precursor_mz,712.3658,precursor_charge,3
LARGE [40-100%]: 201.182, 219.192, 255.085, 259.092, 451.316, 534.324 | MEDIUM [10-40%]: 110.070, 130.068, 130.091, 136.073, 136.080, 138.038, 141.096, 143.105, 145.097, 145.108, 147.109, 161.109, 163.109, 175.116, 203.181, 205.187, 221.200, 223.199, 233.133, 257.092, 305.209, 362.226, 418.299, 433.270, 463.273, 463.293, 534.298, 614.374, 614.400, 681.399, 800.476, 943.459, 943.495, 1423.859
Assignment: (itraq8)-GTAFFN(deam)ETYGQYK(itraq8) [fairly confident, 95%]
PTMs: an iTRAQ 8-plex tag on the N-terminus, deamidation on N6 and an iTRAQ 8-plex tag on K13 | Chemical formula: C85[13C]14H143N21[15N]2O29 | Calculated monoisotopic mass: 2134.0832 Da | Intensity explained: 24% | Bonds covered: 6 of 12 | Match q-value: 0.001 | Protein's organism: Arachis hypogaea | Measured neutral mass: 2134.076 Da | Residues the ladder does not order: G1-T2, F5-N6, E7-Q11
Fragment matches:
- 136.07: imm Y
- 451.32: y1
- 463.27: b2
- 534.32: b3
- 614.37: y2
- 681.40: b4
- 943.50: b6

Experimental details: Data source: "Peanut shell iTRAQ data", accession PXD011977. Taxon: Arachis hypogaea. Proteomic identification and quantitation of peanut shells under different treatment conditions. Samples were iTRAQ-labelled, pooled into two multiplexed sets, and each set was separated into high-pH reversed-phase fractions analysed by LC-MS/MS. Conditions of this sample: run type: fraction series; material: shell; extract: high-pH reversed-phase peptide fraction; itraq channels: mixed treatment conditions. Proteins were cut into peptides with trypsin. The instrument was TripleTOF 5600.